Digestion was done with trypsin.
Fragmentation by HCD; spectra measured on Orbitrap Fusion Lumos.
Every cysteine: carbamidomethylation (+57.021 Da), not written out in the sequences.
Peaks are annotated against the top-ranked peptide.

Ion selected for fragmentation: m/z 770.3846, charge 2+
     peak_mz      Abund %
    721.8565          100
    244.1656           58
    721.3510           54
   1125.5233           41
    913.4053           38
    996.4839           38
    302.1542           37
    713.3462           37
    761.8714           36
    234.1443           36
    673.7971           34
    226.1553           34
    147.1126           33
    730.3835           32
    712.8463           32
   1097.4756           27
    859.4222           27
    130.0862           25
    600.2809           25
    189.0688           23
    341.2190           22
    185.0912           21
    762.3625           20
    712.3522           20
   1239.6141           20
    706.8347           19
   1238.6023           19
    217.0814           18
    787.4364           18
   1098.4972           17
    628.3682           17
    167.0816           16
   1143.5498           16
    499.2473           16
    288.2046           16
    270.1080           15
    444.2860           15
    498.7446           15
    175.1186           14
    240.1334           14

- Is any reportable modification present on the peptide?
  No modification to report.

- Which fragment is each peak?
  - y1, 147.1126
- y2, 234.1443
- y7, 730.3835
- y8, 859.4222
- y9, 996.4839
- y9++, 498.7446
- y10, 1125.5233
- y11, 1238.6023
- b2, 189.0688
- b3, 302.1542
- y1-NH3, 130.0862
- prec-NH3++, 761.8714
- y9++ M+1, 499.2473
- y11 M+1, 1239.6141

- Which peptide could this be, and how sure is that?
  1. GMIIEHEGDRPASK: 99%

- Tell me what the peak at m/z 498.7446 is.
  The ion y9++ accounts for m/z 498.7446: the last 9 residues (HEGDRPASK), charge 2+.

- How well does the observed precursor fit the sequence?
  Against the calculated m/z of 770.3828, the error is +2.3 ppm.

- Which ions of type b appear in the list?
  b2 and b3.

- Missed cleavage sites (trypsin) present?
  Zero.